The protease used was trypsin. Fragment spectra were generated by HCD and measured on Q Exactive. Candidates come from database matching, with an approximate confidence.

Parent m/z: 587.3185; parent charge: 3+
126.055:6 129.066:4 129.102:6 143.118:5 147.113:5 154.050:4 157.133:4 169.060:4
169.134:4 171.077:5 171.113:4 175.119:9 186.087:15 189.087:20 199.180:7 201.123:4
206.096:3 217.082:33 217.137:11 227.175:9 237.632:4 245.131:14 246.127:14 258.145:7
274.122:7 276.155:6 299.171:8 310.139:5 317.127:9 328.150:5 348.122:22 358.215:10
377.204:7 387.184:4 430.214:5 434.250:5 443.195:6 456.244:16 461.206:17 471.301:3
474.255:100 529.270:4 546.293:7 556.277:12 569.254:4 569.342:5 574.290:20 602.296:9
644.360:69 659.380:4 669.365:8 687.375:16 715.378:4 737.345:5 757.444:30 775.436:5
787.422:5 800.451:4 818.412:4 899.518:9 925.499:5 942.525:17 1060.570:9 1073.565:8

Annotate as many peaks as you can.
129.102 y1-H2O
143.118 internal LG-CO
147.113 y1
171.113 internal LG
186.087 internal GQ
189.087 a2
199.180 internal LL-CO
217.082 b2
217.137 internal ML-CO
227.175 internal LL
237.632 y4^2+
245.131 internal ML
258.145 y2-H2O
276.155 y2
299.171 internal GQL
310.139 internal PTE-H2O
317.127 internal MGQ
328.150 internal PTE
348.122 b3
358.215 internal MLL
377.204 y3
430.214 internal LMGQ
434.250 y8-H2O^2+
443.195 b4-H2O
456.244 y4-H2O
461.206 b4
471.301 internal MLLL
474.255 y4
546.293 a5
556.277 b5-H2O
574.290 b5
644.360 y6
659.380 a6
669.365 b6-H2O
687.375 b6
757.444 y7
818.412 b7
925.499 y9-NH3
942.525 y9
1073.565 y10

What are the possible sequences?
SEMLLLMGQLGIPTEK
Probability: 0.99

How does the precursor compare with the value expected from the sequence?
Computed m/z 587.3159, giving +4.4 ppm error.

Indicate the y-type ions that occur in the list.
y1, y2, y3, y4, y6, y7, y9 and y10.

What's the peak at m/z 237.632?
The peak at m/z 237.632 is y4^2+: the last 4 residues (PTEK), charge 2+.

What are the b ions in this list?
b2, b3, b4, b5, b6 and b7.